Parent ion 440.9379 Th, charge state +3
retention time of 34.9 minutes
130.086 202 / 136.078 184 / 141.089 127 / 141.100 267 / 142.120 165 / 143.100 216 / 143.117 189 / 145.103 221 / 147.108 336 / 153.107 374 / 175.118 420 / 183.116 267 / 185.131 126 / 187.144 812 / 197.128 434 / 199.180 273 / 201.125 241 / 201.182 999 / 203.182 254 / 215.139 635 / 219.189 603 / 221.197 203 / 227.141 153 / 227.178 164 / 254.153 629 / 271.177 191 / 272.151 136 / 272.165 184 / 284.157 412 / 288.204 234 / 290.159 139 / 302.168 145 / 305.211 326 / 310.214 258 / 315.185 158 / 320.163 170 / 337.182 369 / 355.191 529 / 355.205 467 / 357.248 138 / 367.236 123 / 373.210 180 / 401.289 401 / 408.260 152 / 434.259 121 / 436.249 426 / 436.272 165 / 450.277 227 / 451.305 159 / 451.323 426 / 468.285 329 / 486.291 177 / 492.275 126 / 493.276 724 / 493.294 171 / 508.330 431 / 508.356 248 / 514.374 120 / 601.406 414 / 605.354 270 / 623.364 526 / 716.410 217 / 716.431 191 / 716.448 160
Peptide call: (itraq8)-MGINSILLR
How sure: 99%
Monoisotopic mass: 1319.7902 Da
Share of listed intensity explained: 18%
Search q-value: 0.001
From protein: Novel acetylcholine receptor chaperone (TMEM35A, A0ABI7Z3H7)
Location: 57-65
Stretches of unproven order: I3-N4
Peaks accounted for:
y1: 175.118
y2-17: 271.177
y2: 288.204
tag ion: 305.211
y3: 401.289
a1: 408.260
b1: 436.249
b2: 493.276
y4: 514.374
y5: 601.406

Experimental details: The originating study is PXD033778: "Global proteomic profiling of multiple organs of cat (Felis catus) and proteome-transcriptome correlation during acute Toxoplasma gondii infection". Species of origin: Felis catus. Recorded for this sample: time: 7 days post-infection. The digest was prepared with trypsin. Instrument of acquisition: TripleTOF 5600.